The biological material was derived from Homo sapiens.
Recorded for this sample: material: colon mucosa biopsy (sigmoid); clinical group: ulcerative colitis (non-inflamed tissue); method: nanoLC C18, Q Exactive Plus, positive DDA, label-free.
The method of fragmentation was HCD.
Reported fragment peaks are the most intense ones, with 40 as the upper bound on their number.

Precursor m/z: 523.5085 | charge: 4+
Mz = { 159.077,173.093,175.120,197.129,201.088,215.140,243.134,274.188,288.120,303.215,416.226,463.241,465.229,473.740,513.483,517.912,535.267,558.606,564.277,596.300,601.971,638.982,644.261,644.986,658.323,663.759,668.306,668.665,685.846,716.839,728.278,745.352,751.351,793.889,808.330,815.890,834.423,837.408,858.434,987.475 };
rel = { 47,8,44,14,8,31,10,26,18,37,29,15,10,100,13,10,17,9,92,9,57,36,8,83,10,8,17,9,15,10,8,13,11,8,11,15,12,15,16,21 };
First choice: SAELSSEGIRDDRNEEKR
Conf.: 99%
Molecular formula: C82H139N29O35
Precursor error: +2.9 ppm
Intensity explained: 70%
Peak annotations: 175.12 -> y1, 303.22 -> y2, 416.23 -> y6(2+), 473.74 -> y7(2+), 463.24 -> y11(3+), 535.27 -> y13(3+), 564.28 -> y14(3+), 601.97 -> y15(3+), 644.99 -> y16(3+), 668.67 -> y17(3+), 159.08 -> b2, 288.12 -> b3, 658.32 -> y5-17, 465.23 -> y7-17(2+), 685.85 -> y11-17(2+), 793.89 -> y13-17(2+), 173.09 -> int. AE-28, 201.09 -> int. AE, 215.14 -> int. EL-28, 243.13 -> int. EL